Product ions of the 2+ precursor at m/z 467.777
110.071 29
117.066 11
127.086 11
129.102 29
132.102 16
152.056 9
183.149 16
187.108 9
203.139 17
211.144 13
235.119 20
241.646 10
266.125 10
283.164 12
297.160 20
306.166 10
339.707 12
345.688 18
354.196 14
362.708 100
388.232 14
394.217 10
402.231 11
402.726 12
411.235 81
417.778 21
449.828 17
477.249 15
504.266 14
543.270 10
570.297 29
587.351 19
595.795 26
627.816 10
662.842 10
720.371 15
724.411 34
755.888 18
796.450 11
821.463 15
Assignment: LPHQKQAL (confidence 99%)
Modified residues: none; Monoisotopic mass: 933.5396 Da; Matched intensity: 54%; Protein's organism: Homo sapiens
Explained peaks:
110.071 29 imm(H)
117.066 11 n/a
127.086 11 n/a
129.102 29 n/a
132.102 16 y1
152.056 9 n/a
183.149 16 a2
187.108 9 n/a
203.139 17 y2
211.144 13 b2
235.119 20 internal PH
241.646 10 n/a
266.125 10 internal HQ
283.164 12 n/a
297.160 20 n/a
306.166 10 n/a
339.707 12 n/a
345.688 18 n/a
354.196 14 y6-NH3^2+
362.708 100 y6^2+
388.232 14 n/a
394.217 10 internal HQK
402.231 11 b7^2+
402.726 12 y7-NH3^2+
411.235 81 y7^2+
417.778 21 n/a
449.828 17 n/a
477.249 15 n/a
504.266 14 n/a
543.270 10 n/a
570.297 29 n/a
587.351 19 y5
595.795 26 n/a
627.816 10 n/a
662.842 10 n/a
720.371 15 n/a
724.411 34 y6
755.888 18 n/a
796.450 11 n/a
821.463 15 y7

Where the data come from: The analysed material came from Homo sapiens. Recorded for this sample: extract: HLA-I bound peptides (immunoprecipitation). No protease digestion was performed before the peptides were measured. Fragmentation was carried out by HCD, with Orbitrap Fusion Lumos as the instrument.